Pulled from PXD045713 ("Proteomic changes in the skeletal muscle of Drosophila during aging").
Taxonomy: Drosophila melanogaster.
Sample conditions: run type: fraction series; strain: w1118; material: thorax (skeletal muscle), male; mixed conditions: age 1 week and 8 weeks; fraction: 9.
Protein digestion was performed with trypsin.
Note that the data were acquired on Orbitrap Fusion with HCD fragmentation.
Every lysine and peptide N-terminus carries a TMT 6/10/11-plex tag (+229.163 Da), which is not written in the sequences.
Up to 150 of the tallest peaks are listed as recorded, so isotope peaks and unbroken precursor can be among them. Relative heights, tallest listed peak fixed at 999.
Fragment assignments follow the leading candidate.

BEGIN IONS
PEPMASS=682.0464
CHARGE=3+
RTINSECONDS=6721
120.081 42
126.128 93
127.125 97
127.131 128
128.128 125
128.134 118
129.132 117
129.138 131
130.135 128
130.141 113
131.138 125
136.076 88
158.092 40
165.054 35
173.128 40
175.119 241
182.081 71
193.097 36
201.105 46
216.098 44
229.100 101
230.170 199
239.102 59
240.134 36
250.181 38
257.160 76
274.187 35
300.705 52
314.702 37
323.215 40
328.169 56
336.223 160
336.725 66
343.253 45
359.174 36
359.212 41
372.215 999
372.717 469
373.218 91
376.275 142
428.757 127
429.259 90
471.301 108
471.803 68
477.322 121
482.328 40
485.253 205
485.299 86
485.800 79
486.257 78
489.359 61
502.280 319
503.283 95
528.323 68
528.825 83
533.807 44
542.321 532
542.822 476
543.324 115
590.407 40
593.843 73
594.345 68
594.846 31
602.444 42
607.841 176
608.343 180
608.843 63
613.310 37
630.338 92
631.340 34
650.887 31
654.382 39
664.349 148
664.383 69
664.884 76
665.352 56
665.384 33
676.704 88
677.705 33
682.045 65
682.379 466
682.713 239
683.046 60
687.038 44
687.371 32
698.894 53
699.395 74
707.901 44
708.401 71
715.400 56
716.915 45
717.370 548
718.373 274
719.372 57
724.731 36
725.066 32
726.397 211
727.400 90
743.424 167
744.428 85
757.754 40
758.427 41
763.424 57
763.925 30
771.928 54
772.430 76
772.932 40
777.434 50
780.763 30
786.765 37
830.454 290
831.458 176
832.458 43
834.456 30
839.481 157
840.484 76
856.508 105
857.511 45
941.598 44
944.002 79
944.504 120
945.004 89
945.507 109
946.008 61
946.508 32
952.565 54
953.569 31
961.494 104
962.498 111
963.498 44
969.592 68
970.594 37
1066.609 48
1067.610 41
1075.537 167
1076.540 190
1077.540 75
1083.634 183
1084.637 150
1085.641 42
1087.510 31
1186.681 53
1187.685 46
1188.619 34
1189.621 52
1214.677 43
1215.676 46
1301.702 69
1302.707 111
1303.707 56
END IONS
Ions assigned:
| m/z | ion |
|---|---|
| 175.119 | y1 |
| 274.187 | y2 |
| 502.280 | y4 |
| 630.338 | y5 |
| 717.370 | y6 |
| 830.454 | y7 |
| 961.494 | y8 |
| 1075.537 | y9 |
| 1188.619 | y10 |
| 1301.702 | y11 |
| 343.253 | b1 |
| 250.181 | b2(2+) |
| 314.702 | b3(2+) |
| 743.424 | b4 |
| 372.215 | b4(2+) |
| 856.508 | b5 |
| 428.757 | b5(2+) |
| 969.592 | b6 |
| 485.299 | b6(2+) |
| 1083.634 | b7 |
| 542.321 | b7(2+) |
| 1214.677 | b8 |
| 607.841 | b8(2+) |
| 664.383 | b9(2+) |
| 707.901 | b10(2+) |
| 771.928 | b11(2+) |
| 158.092 | y1-NH3 |
| 257.160 | y2-NH3 |
| 485.253 | y4-NH3 |
| 613.310 | y5-NH3 |
| 482.328 | b2-NH3 |
| 726.397 | b4-NH3 |
| 839.481 | b5-NH3 |
| 952.565 | b6-NH3 |
| 1066.609 | b7-NH3 |
| 533.807 | b7-NH3(2+) |
| 698.894 | b10-H2O(2+) |
| 941.598 | a6 |
| 1186.681 | a8 |
| 682.045 | p(3+) |
| 201.105 | PM-CO internal |
| 216.098 | SQ internal |
| 229.100 | PM internal |
| 328.169 | PMV internal |
| 359.174 | INM internal |
| 230.170 | whole tag |
| 126.128 | reporter |
| 127.125 | reporter |
| 127.131 | reporter |
| 128.128 | reporter |
| 128.134 | reporter |
| 129.132 | reporter |
| 129.138 | reporter |
| 130.135 | reporter |
| 130.141 | reporter |
| 131.138 | reporter |
| 372.717 | b4(2+)+i |
| 373.218 | b4(2+)+2i |
| 429.259 | b5(2+)+i |
| 485.800 | b6(2+)+i |
| 486.257 | y4-NH3+i |
| 503.283 | y4+i |
| 542.822 | b7(2+)+i |
| 543.324 | b7(2+)+2i |
| 608.343 | b8(2+)+i |
| 608.843 | b8(2+)+2i |
| 631.340 | y5+i |
| 664.884 | b9(2+)+i |
| 665.384 | b9(2+)+2i |
| 699.395 | b10-H2O(2+)+i |
| 708.401 | b10(2+)+i |
| 718.373 | y6+i |
| 719.372 | y6+2i |
| 727.400 | b4-NH3+i |
| 744.428 | b4+i |
| 772.430 | b11(2+)+i |
| 772.932 | b11(2+)+2i |
| 831.458 | y7+i |
| 832.458 | y7+2i |
| 840.484 | b5-NH3+i |
| 857.511 | b5+i |
| 953.569 | b6-NH3+i |
| 962.498 | y8+i |
| 963.498 | y8+2i |
| 970.594 | b6+i |
| 1067.610 | b7-NH3+i |
| 1076.540 | y9+i |
| 1077.540 | y9+2i |
| 1084.637 | b7+i |
| 1085.641 | b7+2i |
| 1187.685 | a8+i |
| 1215.676 | b8+i |
Rank 1: LREDLINMLSQPMVR
Conf.: very strong
Could also be: -
Error: +0.1 ppm | Intensity explained: 73% | Backbone bonds with an ion: 13 of 14 | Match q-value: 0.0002 | From protein: LD24721p (Sgt, Q9VJD4) | Protein positions: 240-254 | Species: Drosophila melanogaster | Precursor neutral mass: 2043.117 Da